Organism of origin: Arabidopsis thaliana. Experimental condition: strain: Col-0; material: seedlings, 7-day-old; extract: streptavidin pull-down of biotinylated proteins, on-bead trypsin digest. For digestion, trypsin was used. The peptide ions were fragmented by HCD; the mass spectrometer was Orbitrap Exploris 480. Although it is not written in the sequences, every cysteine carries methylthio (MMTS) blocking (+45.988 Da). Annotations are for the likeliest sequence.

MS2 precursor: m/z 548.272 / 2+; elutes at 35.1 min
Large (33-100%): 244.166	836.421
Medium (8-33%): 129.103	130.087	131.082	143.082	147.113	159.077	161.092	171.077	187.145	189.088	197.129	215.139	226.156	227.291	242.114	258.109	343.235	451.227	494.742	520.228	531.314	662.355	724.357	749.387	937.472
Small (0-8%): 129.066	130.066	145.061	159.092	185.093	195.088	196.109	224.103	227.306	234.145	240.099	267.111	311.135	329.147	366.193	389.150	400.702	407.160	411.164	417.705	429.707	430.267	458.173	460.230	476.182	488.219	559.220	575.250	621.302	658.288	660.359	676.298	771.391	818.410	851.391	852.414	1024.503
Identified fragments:
y1 +K	147.113
y2 +P	244.166
y3 +V	343.235
y4 +S	430.267
y5 +T	531.314
y6 +M	662.355
y7 +S	749.387
y8 +S	836.421
y9 +T	937.472
y10 +S	1024.503
b2 +AS	159.077
y1-H2O	129.103
y1-NH3	130.087
y2-H2O	226.156
y7-H2O^2	366.193
y8-H2O	818.410
y9-H2O^2	460.230
b3-H2O	242.114
b4-H2O	329.147
a2	131.082
int(ST-CO)	161.092
int(ST-H2O)	171.077
int(ST)	189.088
int(VP)	197.129
int(TSSM)	407.160
Interpretation: ASTSSMTSVPK
Estimated confidence: confident, 99%
Other possibilities: -
Modifications: none; Chemical formula: C44H78N12O18S; Calculated monoisotopic mass: 1094.5278 Da; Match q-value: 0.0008; Residues the ladder does not order: none